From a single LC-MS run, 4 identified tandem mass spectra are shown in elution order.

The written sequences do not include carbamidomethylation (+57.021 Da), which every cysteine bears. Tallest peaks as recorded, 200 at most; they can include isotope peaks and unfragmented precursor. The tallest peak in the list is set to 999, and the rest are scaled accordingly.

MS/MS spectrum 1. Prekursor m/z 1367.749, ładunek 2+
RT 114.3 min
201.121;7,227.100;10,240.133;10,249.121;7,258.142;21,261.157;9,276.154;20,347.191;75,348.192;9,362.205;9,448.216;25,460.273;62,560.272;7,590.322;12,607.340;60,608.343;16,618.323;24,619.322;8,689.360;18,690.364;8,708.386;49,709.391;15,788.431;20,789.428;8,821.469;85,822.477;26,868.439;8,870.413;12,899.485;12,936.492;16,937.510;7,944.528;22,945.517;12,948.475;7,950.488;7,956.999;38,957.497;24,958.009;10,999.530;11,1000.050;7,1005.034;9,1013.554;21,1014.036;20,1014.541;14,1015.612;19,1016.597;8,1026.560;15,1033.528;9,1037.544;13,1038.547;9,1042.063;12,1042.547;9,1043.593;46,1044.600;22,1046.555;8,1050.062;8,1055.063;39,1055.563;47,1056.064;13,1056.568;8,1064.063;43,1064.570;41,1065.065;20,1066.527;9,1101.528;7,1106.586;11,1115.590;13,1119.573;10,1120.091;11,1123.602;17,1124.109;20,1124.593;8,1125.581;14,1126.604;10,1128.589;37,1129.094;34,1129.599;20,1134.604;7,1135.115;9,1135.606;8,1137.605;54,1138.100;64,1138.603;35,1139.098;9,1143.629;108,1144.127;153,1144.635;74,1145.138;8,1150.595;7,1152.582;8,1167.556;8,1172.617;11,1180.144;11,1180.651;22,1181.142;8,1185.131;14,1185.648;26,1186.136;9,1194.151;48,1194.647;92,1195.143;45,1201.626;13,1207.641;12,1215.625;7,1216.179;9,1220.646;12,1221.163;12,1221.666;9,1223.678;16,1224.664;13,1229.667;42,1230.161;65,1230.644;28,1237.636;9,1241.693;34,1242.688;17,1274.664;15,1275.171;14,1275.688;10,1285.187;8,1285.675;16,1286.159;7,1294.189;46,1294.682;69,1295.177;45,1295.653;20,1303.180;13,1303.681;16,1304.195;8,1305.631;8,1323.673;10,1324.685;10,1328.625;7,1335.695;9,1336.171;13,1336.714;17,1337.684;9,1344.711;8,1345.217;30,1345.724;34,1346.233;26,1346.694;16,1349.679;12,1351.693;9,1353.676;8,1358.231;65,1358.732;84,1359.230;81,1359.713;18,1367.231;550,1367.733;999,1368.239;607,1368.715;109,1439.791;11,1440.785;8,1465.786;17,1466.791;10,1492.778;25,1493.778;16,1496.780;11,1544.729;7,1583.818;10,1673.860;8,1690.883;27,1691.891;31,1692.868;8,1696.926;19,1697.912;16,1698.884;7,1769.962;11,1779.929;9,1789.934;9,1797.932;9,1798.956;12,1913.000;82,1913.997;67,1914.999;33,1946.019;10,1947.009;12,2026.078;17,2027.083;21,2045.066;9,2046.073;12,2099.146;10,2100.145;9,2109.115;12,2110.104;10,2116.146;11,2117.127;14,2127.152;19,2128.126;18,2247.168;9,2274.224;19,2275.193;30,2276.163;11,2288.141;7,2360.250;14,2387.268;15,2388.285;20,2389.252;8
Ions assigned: 276.154 = y2, 347.191 = y3, 460.273 = y4, 607.340 = y5, 708.386 = y6, 821.469 = y7, 936.492 = y8, 1037.544 = y9, 1492.778 = y14, 1690.883 = y16, 1789.934 = y17, 1946.019 = y18, 2116.146 = y20, 1143.629 = y22++, 1274.664 = y24++, 448.216 = b4, 618.323 = b6, 689.360 = b7, 788.431 = b8, 944.528 = b9, 1043.593 = b10, 1241.693 = b12, 1439.791 = b14, 1583.818 = b16, 1696.926 = b17, 899.485 = b18++, 1913.000 = b19, 956.999 = b19++, 2026.078 = b20, 1013.554 = b20++, 2127.152 = b21, 1064.063 = b21++, 2274.224 = b22, 1137.605 = b22++, 2387.268 = b23, 1194.151 = b23++, 1229.667 = b24++, 1294.189 = b25++, 258.142 = y2-H2O, 590.322 = y5-NH3, 1220.646 = y11-NH3, 1673.860 = y16-NH3, 2099.146 = y20-NH3, 1050.062 = y20-NH3++, 1026.560 = b10-NH3, 1123.602 = b11-NH3, 1223.678 = b12-H2O, 1224.664 = b12-NH3, 948.475 = b19-NH3++, 1005.034 = b20-NH3++, 2109.115 = b21-H2O, 1055.063 = b21-H2O++, 1128.589 = b22-H2O++, 1185.131 = b23-H2O++, 1185.648 = b23-NH3++, 1221.163 = b24-NH3++, 1285.187 = b25-H2O++, 1285.675 = b25-NH3++, 1358.231 = p-H2O++, 1367.231 = p++, 201.121 = internal SL, 249.121 = internal TF, 261.157 = internal FI, 362.205 = internal LTF, 348.192 = y3 13C, 608.343 = y5 13C, 619.322 = b6 13C, 690.364 = b7 13C, 709.391 = y6 13C, 789.428 = b8 13C, 822.477 = y7 13C, 957.497 = b19++ 13C, 1038.547 = y9 13C, 1044.600 = b10 13C, 1055.563 = b21-H2O++ 13C, 1056.064 = b21-H2O++ 13C2, 1056.568 = b21-H2O++ 13C3, 1064.570 = b21++ 13C, 1065.065 = b21++ 13C2, 1129.094 = b22-H2O++ 13C, 1129.599 = b22-H2O++ 13C2, 1138.100 = b22++ 13C, 1138.603 = b22++ 13C2, 1139.098 = b22++ 13C3, 1144.127 = y22++ 13C, 1144.635 = y22++ 13C2, 1145.138 = y22++ 13C3, 1194.647 = b23++ 13C, 1195.143 = b23++ 13C2, 1221.666 = b24-NH3++ 13C, 1230.161 = b24++ 13C, 1242.688 = b12 13C, 1275.171 = y24++ 13C, 1294.682 = b25++ 13C, 1295.177 = b25++ 13C2, 1358.732 = p-H2O++ 13C, 1359.230 = p-H2O++ 13C2, 1367.733 = p++ 13C, 1368.239 = p++ 13C2, 1440.785 = b14 13C, 1493.778 = y14 13C, 1691.891 = y16 13C, 1913.997 = b19 13C, 1914.999 = b19 13C2, 1947.009 = y18 13C, 2027.083 = b20 13C, 2100.145 = y20-NH3 13C, 2110.104 = b21-H2O 13C, 2388.285 = b23 13C
Peptide call: GKFDGLAVRVPTPTGSLTDLTFIAEK at M+1 [almost certain]

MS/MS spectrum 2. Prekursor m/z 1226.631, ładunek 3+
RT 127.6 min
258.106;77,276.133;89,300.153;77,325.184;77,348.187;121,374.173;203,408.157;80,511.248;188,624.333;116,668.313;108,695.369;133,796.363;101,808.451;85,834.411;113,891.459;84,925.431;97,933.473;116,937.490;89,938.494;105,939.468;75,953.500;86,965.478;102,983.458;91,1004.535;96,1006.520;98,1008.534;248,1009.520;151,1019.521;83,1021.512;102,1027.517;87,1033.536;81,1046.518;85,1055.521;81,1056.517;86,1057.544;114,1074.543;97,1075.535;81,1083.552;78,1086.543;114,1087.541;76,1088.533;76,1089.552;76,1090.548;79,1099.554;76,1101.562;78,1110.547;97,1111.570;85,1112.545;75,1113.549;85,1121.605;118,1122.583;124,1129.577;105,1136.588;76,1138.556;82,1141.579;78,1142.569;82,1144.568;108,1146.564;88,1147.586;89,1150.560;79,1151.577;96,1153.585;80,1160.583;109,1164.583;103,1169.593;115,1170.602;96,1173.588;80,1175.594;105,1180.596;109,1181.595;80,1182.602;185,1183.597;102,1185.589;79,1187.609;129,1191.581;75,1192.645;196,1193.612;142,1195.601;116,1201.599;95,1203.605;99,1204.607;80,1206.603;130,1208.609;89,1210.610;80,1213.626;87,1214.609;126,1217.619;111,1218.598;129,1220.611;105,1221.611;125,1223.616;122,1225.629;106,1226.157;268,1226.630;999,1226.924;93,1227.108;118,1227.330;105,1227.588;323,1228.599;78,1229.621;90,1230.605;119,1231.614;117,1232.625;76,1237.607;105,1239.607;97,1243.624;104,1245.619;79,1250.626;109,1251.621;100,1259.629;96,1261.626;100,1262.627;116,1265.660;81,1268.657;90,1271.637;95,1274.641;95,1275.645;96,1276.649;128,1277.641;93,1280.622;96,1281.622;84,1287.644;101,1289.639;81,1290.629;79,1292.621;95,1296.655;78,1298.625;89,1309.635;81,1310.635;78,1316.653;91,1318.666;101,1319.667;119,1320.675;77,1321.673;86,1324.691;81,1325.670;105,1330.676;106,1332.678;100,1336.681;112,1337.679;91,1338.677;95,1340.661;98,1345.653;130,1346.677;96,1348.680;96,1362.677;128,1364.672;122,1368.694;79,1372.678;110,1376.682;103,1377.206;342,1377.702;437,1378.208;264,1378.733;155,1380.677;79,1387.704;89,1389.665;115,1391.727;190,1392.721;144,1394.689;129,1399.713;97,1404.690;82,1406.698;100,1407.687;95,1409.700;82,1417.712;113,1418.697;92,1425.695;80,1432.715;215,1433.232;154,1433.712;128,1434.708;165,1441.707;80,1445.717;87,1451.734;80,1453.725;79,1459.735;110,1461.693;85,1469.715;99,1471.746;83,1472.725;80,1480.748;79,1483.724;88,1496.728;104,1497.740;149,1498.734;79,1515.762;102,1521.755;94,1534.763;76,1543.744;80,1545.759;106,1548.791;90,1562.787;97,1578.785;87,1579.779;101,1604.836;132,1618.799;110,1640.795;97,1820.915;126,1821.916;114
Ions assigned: 348.187 = y3, 511.248 = y4, 624.333 = y5, 695.369 = y6, 808.451 = y7, 937.490 = y8, 1008.534 = y9, 1121.605 = y10, 1192.645 = y11, 1391.727 = y13, 1604.836 = y16, 1820.915 = y18, 1086.543 = y21++, 1250.626 = y25++, 1377.206 = y28++, 1578.785 = y31++, 374.173 = b3, 668.313 = b5, 796.363 = b6, 1276.649 = b11, 1434.708 = b13, 1009.520 = y20-NH3++, 1113.549 = y22-NH3++, 1319.667 = y27-H2O++, 1368.694 = y28-NH3++, 1432.715 = y29-NH3++, 1496.728 = y30-NH3++, 1259.629 = b11-NH3, 1345.653 = b12-H2O, 1406.698 = a13, 1220.611 = p-NH3+++, 408.157 = internal MEF, 938.494 = y8 13C, 1377.702 = y28++ 13C, 1378.208 = y28++ 13C2, 1392.721 = y13 13C, 1821.916 = y18 13C
Peptide call: LMEFFQQPGVVSAAHDVSEGGVAQAIAELAIYSNK at M+1 [highly likely]

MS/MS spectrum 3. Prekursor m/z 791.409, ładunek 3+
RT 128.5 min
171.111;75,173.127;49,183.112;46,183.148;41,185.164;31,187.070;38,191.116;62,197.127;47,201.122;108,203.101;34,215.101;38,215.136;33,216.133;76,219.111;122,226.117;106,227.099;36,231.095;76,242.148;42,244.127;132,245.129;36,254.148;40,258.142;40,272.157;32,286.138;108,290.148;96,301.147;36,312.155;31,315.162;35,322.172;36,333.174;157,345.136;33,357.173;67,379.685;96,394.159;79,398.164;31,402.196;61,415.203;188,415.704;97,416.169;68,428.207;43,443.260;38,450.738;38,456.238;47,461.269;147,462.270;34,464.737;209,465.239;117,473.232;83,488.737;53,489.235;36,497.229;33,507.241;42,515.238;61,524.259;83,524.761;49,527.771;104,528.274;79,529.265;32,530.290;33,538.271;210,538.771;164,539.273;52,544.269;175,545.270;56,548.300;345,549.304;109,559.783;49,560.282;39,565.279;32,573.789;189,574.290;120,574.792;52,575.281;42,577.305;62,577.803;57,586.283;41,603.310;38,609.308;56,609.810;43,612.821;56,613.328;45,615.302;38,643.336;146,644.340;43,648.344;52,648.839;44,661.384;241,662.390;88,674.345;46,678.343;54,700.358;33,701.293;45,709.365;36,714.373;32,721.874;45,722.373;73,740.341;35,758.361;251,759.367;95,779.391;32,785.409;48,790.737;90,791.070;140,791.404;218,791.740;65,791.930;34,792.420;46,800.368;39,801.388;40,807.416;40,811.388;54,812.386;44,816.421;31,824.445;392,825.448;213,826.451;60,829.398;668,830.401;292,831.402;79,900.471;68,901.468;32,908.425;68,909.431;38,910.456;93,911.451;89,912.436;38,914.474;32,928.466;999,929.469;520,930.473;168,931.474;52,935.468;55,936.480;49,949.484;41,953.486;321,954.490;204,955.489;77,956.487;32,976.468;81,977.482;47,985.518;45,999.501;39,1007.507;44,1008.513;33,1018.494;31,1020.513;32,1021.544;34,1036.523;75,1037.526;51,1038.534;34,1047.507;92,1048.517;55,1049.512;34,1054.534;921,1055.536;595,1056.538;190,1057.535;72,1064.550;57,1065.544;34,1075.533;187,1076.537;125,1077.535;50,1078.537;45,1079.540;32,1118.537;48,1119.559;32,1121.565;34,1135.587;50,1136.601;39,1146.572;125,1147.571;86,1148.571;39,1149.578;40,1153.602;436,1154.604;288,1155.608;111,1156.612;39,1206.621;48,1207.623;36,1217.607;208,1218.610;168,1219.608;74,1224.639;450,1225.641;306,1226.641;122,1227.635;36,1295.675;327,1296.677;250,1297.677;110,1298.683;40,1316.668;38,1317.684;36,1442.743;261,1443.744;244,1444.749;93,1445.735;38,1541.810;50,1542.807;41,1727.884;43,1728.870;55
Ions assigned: 333.174 = y3, 461.269 = y4, 548.300 = y5, 661.384 = y6, 824.445 = y7, 953.486 = y8, 1054.534 = y9, 527.771 = y9++, 1153.602 = y10, 577.305 = y10++, 1224.639 = y11, 612.821 = y11++, 1295.675 = y12, 648.344 = y12++, 1442.743 = y13, 721.874 = y13++, 1541.810 = y14, 1727.884 = y16, 949.484 = y18++, 1121.565 = y22++, 244.127 = b2, 402.196 = b4, 473.232 = b5, 544.269 = b6, 643.336 = b7, 322.172 = b7++, 758.361 = b8, 379.685 = b8++, 829.398 = b9, 415.203 = b9++, 928.466 = b10, 464.737 = b10++, 1075.533 = b11, 538.271 = b11++, 1146.572 = b12, 573.789 = b12++, 1217.607 = b13, 609.308 = b13++, 1316.668 = b14, 709.365 = b15++, 258.142 = y2-H2O, 315.162 = y3-H2O, 443.260 = y4-H2O, 530.290 = y5-H2O, 807.416 = y7-NH3, 935.468 = y8-H2O, 1036.523 = y9-H2O, 1135.587 = y10-H2O, 1206.621 = y11-H2O, 226.117 = b2-H2O, 227.099 = b2-NH3, 811.388 = b9-H2O, 910.456 = b10-H2O, 529.265 = b11-H2O++, 565.279 = b12-NH3++, 700.358 = b15-H2O++, 216.133 = a2, 900.471 = a10, 790.737 = p+++, 171.111 = internal AV, 173.127 = internal VT-CO, 183.112 = internal VT-H2O, 187.070 = internal DA, 191.116 = internal FA-CO, 201.122 = internal VT, 203.101 = internal TE-CO, 215.101 = internal VD, 219.111 = internal FA, 231.095 = internal TE, 242.148 = internal AAV, 254.148 = internal AVT-H2O, 272.157 = internal AVT, 286.138 = internal AVD, 290.148 = internal FAA, 301.147 = internal SAAA, 345.136 = internal DSAA, 357.173 = internal AAVD, 394.159 = internal TEY, 507.241 = internal TEYL, 245.129 = b2 13C, 415.704 = b9++ 13C, 462.270 = y4 13C, 465.239 = b10++ 13C, 528.274 = y9++ 13C, 538.771 = b11++ 13C, 539.273 = b11++ 13C2, 545.270 = b6 13C, 549.304 = y5 13C, 574.290 = b12++ 13C, 574.792 = b12++ 13C2, 577.803 = y10++ 13C, 609.810 = b13++ 13C, 613.328 = y11++ 13C, 644.340 = b7 13C, 662.390 = y6 13C, 722.373 = y13++ 13C, 759.367 = b8 13C, 791.070 = p+++ 13C, 791.404 = p+++ 13C2, 791.740 = p+++ 13C3, 812.386 = b9-H2O 13C, 825.448 = y7 13C, 826.451 = y7 13C2, 830.401 = b9 13C, 831.402 = b9 13C2, 901.468 = a10 13C, 929.469 = b10 13C, 930.473 = b10 13C2, 931.474 = b10 13C3, 954.490 = y8 13C, 955.489 = y8 13C2, 956.487 = y8 13C3, 1037.526 = y9-H2O 13C, 1038.534 = y9-H2O 13C2, 1055.536 = y9 13C, 1056.538 = y9 13C2, 1057.535 = y9 13C3, 1076.537 = b11 13C, 1077.535 = b11 13C2, 1078.537 = b11 13C3, 1147.571 = b12 13C, 1148.571 = b12 13C2, 1149.578 = b12 13C3, 1154.604 = y10 13C, 1155.608 = y10 13C2, 1156.612 = y10 13C3, 1207.623 = y11-H2O 13C, 1218.610 = b13 13C, 1219.608 = b13 13C2, 1225.641 = y11 13C, 1226.641 = y11 13C2, 1227.635 = y11 13C3, 1296.677 = y12 13C, 1297.677 = y12 13C2, 1298.683 = y12 13C3, 1443.744 = y13 13C, 1444.749 = y13 13C2, 1542.807 = y14 13C
Peptide call: KDSAAAVDAVFAAVTEYLSKGEK at M+2 [almost certain]

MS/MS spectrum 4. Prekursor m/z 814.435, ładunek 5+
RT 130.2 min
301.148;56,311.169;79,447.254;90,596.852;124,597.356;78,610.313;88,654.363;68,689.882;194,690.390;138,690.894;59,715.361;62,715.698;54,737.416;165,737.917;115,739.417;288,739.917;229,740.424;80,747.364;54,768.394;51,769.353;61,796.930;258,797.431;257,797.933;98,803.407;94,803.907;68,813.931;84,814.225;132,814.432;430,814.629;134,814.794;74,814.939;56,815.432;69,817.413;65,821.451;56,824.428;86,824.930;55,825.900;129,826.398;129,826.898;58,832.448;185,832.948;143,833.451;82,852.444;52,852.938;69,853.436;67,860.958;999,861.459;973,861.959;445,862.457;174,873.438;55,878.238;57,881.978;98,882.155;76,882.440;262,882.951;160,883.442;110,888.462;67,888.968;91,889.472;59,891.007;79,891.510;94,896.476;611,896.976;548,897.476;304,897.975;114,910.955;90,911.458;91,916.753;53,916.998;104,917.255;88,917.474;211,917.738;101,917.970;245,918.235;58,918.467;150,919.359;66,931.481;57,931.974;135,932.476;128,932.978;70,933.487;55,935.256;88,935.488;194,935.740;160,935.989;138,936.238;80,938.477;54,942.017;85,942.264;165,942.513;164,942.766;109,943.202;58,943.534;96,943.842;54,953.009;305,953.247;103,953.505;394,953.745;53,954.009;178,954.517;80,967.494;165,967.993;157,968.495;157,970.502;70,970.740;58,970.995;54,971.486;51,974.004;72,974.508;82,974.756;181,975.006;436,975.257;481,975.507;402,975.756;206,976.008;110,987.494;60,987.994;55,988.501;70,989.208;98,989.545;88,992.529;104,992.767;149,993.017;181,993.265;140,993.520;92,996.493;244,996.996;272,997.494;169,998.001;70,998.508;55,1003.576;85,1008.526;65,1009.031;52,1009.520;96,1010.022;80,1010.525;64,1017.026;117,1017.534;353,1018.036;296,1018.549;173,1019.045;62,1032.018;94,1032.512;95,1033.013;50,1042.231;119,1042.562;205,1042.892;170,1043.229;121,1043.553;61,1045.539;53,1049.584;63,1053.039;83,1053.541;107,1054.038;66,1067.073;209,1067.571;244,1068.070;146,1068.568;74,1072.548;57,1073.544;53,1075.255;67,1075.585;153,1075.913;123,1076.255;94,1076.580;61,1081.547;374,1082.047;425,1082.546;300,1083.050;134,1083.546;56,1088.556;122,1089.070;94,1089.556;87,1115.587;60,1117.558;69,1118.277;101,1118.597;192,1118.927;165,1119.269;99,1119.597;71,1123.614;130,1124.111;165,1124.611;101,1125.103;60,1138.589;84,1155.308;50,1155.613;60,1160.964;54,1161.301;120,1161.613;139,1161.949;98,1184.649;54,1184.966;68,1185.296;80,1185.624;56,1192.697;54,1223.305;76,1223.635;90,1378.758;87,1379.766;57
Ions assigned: 447.254 = y5, 610.313 = y6, 1192.697 = y11, 596.852 = y11++, 654.363 = y12++, 1378.758 = y13, 689.882 = y13++, 739.417 = y14++, 796.930 = y15++, 832.448 = y16++, 860.958 = y17++, 896.476 = y18++, 953.009 = y19++, 1017.534 = y20++, 1067.073 = y21++, 1123.614 = y22++, 943.202 = y27+++, 1042.231 = y29+++, 1075.255 = y30+++, 1118.277 = y31+++, 1160.964 = y32+++, 910.955 = b17++, 967.494 = b18++, 1017.026 = b19++, 1081.547 = b20++, 852.444 = y17-NH3++, 311.169 = b4-H2O, 1072.548 = b20-H2O++, 301.148 = internal ASAA, 597.356 = y11++ 13C, 739.917 = y14++ 13C, 740.424 = y14++ 13C2, 797.431 = y15++ 13C, 797.933 = y15++ 13C2, 832.948 = y16++ 13C, 833.451 = y16++ 13C2, 861.459 = y17++ 13C, 861.959 = y17++ 13C2, 862.457 = y17++ 13C3, 896.976 = y18++ 13C, 897.476 = y18++ 13C2, 897.975 = y18++ 13C3, 911.458 = b17++ 13C, 943.534 = y27+++ 13C, 953.505 = y19++ 13C, 954.009 = y19++ 13C2, 954.517 = y19++ 13C3, 967.993 = b18++ 13C, 968.495 = b18++ 13C2, 1018.036 = y20++ 13C, 1042.562 = y29+++ 13C, 1042.892 = y29+++ 13C2, 1043.229 = y29+++ 13C3, 1067.571 = y21++ 13C, 1068.070 = y21++ 13C2, 1068.568 = y21++ 13C3, 1075.585 = y30+++ 13C, 1075.913 = y30+++ 13C2, 1076.255 = y30+++ 13C3, 1082.047 = b20++ 13C, 1082.546 = b20++ 13C2, 1083.050 = b20++ 13C3, 1124.111 = y22++ 13C, 1124.611 = y22++ 13C2, 1125.103 = y22++ 13C3, 1161.301 = y32+++ 13C, 1379.766 = y13 13C
Peptide call: VASAADAQEVCHAIRQLLVELAGADVADTVRILYGGSVK at M+2 [almost certain]

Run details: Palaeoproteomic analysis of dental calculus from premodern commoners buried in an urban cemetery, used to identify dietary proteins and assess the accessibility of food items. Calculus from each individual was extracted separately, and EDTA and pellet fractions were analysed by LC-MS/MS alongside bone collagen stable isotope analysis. The sample: organism: Homo sapiens; material: dental calculus (archaeological). Peptides were generated by digestion with trypsin. The measurements used Q Exactive Plus as the mass spectrometer and HCD for fragmentation.